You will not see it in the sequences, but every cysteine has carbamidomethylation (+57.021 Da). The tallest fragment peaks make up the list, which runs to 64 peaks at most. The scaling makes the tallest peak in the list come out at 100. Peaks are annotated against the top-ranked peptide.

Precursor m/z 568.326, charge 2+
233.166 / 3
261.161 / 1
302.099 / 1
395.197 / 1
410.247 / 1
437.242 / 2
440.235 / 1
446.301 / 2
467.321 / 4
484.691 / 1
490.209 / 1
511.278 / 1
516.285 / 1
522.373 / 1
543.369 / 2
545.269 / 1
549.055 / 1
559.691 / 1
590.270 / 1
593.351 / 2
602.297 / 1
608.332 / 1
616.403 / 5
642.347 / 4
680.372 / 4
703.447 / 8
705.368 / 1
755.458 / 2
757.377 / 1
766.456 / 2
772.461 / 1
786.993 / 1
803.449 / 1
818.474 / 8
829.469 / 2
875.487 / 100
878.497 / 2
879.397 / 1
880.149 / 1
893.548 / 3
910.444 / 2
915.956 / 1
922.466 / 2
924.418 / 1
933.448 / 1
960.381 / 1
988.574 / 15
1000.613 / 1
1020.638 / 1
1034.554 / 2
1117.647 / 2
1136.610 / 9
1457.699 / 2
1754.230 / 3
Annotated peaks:
  446.301 y4
  616.403 y6
  703.447 y7
  818.474 y8
  875.487 y9
  988.574 y10
  261.161 b2
  233.166 a2
Possible sequences:
1. FLGDSGLLVSK (99%)
Modifications: none
Monoisotopic mass: 1134.6285 Da
Neutral mass: 1134.637 Da
Order not fixed by the main ion series: G6-L7, L8-K11

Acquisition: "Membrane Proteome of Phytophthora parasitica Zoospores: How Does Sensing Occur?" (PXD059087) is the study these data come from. organism=Phytophthora nicotianae. The sample: material: zoospore flagella membrane fraction; time: zoospore stage; medium: V8 liquid medium, then 2% water agar for 7 days, zoospores released in water; extract: membrane-enriched (Mem-PER), SDS-PAGE gel band in-gel tryptic digest. The proteins underwent trypsin digestion. Instrument of acquisition: timsTOF Pro.